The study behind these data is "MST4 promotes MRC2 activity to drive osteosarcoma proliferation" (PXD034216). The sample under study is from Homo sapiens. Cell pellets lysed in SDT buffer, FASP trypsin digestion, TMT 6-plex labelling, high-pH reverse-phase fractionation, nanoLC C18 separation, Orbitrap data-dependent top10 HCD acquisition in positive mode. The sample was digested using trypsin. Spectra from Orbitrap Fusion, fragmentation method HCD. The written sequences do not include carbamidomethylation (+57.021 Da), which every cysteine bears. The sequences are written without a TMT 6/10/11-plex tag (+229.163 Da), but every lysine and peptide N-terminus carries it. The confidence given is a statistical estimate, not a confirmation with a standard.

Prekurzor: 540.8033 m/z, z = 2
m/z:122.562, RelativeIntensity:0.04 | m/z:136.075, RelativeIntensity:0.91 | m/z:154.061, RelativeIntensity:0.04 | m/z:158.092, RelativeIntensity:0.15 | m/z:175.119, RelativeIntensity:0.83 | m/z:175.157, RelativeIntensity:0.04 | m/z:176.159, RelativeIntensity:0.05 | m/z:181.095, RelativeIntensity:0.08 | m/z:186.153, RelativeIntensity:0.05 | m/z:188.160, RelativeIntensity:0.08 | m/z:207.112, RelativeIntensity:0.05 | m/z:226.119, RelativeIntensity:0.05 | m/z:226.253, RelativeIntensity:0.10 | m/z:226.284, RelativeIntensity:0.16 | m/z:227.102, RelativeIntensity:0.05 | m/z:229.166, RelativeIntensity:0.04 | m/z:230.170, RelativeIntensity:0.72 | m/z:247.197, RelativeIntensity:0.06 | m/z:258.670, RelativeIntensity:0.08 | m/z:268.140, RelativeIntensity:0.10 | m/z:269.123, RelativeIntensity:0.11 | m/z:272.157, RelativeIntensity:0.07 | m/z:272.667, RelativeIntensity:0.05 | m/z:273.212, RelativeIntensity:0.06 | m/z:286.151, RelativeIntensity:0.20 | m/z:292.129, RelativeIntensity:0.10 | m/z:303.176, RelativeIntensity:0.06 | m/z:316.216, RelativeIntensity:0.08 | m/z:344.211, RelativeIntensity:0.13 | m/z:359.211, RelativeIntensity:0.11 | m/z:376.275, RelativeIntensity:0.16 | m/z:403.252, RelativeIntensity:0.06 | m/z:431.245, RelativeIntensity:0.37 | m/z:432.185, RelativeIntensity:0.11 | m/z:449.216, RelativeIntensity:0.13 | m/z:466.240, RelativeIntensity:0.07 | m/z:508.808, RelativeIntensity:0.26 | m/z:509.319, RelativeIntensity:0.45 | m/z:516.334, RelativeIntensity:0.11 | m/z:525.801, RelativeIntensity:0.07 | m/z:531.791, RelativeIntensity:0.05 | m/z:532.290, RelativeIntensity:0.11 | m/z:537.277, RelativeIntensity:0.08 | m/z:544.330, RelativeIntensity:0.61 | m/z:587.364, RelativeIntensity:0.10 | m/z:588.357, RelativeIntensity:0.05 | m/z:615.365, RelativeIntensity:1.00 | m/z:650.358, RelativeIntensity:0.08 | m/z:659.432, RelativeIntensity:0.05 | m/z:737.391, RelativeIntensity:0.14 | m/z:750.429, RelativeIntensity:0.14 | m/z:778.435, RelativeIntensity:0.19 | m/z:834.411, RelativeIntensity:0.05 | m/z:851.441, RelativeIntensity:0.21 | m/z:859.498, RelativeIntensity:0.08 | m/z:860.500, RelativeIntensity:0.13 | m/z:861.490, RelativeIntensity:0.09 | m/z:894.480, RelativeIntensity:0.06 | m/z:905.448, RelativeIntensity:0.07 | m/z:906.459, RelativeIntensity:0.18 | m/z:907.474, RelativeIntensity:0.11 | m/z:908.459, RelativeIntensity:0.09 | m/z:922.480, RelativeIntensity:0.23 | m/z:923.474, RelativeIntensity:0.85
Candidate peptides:
1. NSLAYQR	secure, 99%
Theoretical neutral mass: 1079.5926 Da
Precursor error: -0.6 ppm
Intensity explained: 57%
Backbone bonds with an ion: 6 of 6
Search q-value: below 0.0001
Protein's organism: Homo sapiens
Fragment assignments: 615.365: b4; 136.075: immonium Y; 175.119: y1; 230.170: whole tag; 544.330: b3; 431.245: b2; 286.151: y2-17; 778.435: b5; 158.092: y1-17; 737.391: y6; 750.429: a5; 449.216: y3-17; 344.211: b1; 516.334: a3; 532.290: precursor-17^2; 292.129: internal YQ; 316.216: a1; 650.358: y5; 537.277: y4; 466.240: y3; 272.157: internal SLA; 303.176: y2; 403.252: a2; 531.791: precursor-18^2